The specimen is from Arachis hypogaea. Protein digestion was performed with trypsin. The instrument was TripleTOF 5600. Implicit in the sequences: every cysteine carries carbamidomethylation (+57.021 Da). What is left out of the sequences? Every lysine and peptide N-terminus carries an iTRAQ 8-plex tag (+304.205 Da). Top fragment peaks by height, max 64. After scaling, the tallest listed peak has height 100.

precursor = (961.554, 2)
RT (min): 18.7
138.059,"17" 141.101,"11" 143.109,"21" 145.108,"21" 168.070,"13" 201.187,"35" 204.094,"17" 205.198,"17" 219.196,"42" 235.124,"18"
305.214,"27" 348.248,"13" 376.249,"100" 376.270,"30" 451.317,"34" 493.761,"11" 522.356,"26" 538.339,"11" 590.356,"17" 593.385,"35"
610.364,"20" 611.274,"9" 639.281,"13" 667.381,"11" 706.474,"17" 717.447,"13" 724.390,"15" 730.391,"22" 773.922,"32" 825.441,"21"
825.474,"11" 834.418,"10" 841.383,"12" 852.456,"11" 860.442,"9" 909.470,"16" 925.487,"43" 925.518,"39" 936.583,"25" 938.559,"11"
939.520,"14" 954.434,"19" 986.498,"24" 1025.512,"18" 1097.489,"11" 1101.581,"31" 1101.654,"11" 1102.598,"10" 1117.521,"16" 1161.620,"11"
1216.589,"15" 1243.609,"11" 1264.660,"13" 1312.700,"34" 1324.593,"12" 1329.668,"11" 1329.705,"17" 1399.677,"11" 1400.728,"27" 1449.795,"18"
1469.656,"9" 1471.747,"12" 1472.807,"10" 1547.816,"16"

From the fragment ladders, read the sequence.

The precursor sits at m/z 961.554 with charge 2+, so the neutral mass is 1921.093 Da.

From the C-terminus, the y series, with water plus one proton (19.018) as its origin:
y1 451.317: +432.299 = K(+304.21)
y2 522.356: +71.039 = A
y3 593.385: +71.029 = A
y4 706.474: +113.089 = L/I
y6 936.583: +230.109 = a gap that may be E + T, or M + V (this step gives no order)
y 1449.795: +513.212 = an open gap
Final y -> MH+: 472.31 = a gap that may be A + P, after taking off the terminal +304.21 (this step gives no order)

b series (read from the N-terminus; start 1.007, a proton):
b1 376.249: +375.242 = A with the terminal +304.21
b3 610.364: +234.115 = a gap that may be A + Y, or F + S, or H + P (this step gives no order)
b4 667.381: +57.017 = G
b5 724.390: +57.009 = G
b7 986.498: +262.108 = a gap that may be D + F (this step gives no order)
b8 1117.521: +131.023 = M
b9 1216.589: +99.068 = V
b11 1400.728: +184.139 = a gap that may be A + L/I (this step gives no order)
b12 1471.747: +71.019 = A
Delta mass, final b ion to full peptide (MH+ minus water): 432.34 = K(+304.21)

Joining the ladders at b 376.249 and y 1449.795: 97.06 = P
Joining the ladders at b 610.364 and y 1449.795: 137.05 = H

Partial sequence: APHGG<262.108>MVLAAK. Read L as L or I.

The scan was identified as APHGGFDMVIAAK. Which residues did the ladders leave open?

262.108 = FD (calculated 262.095)
Total: 1921.071 Da calculated, 1921.093 Da from the precursor.

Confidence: 99%
Marked peaks:
| m/z | ion |
|---|---|
| 451.317 | y1 +K |
| 522.356 | y2 +A |
| 593.385 | y3 +A |
| 706.474 | y4 +I |
| 936.583 | y6 +MV |
| 1312.700 | y10 |
| 1449.795 | y11 +H |
| 773.922 | y12(2+) +P |
| 376.249 | b1 +A |
| 610.364 | b3 +PH |
| 667.381 | b4 +G |
| 724.390 | b5 +G |
| 986.498 | b7 +FD |
| 493.761 | b7(2+) |
| 1117.521 | b8 +M |
| 1216.589 | b9 +V |
| 1329.705 | b10 +I |
| 1400.728 | b11 +A |
| 1471.747 | b12 +A |
| 305.214 | tag ion |